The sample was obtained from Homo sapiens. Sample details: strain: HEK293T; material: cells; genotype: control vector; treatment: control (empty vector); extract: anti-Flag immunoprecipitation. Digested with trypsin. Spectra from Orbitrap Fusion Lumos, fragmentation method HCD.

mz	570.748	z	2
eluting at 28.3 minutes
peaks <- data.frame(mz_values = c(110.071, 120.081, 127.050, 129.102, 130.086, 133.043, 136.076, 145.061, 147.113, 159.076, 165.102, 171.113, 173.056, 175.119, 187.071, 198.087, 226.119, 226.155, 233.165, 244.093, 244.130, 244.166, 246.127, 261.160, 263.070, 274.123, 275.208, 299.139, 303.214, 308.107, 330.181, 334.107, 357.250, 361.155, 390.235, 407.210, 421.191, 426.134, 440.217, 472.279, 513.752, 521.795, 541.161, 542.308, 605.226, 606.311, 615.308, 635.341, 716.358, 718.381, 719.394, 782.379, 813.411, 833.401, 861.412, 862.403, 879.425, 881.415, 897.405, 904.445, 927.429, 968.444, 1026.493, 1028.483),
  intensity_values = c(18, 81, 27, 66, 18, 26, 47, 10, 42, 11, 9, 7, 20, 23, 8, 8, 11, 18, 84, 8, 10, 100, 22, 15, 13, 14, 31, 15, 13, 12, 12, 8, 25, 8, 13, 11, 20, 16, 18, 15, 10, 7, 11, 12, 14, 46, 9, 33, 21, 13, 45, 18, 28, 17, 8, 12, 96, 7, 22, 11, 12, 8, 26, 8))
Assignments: 147.113 = y1 +K, 244.166 = y2 +P, 357.250 = y3 +L, 472.279 = y4 +D, 635.341 = y5 +Y, 782.379 = y6 +M[+15.9949], 897.405 = y7 +D, 968.444 = y8 +A, 173.056 = b2 +GD, 244.093 = b3 +A, 129.102 = y1-H2O, 130.086 = y1-NH3, 226.155 = y2-H2O, 718.381 = y6-CH4SO, 833.401 = y7-CH4SO, 904.445 = y8-CH4SO, 605.226 = b6-CH4SO, 145.061 = a2, 334.107 = internal-ADM[+15.9949], 426.134 = internal-DM[+15.9949]Y, 541.161 = internal-DM[+15.9949]YD, 136.076 = immonium Y
Rank 1: GDADM[+15.9949]YDLPK 99%
Modifications: oxidation on M5 | Chemical formula: C48H73N11O19S | Theoretical neutral mass: 1139.4805 Da | Backbone bonds with an ion: 8 of 9 | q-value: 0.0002 | Protein match: Emerin (EMD, P50402) | Location: 69-78 | Organism: Homo sapiens | Precursor neutral mass: 1139.481 Da | Order not shown by the fragments: G1-D2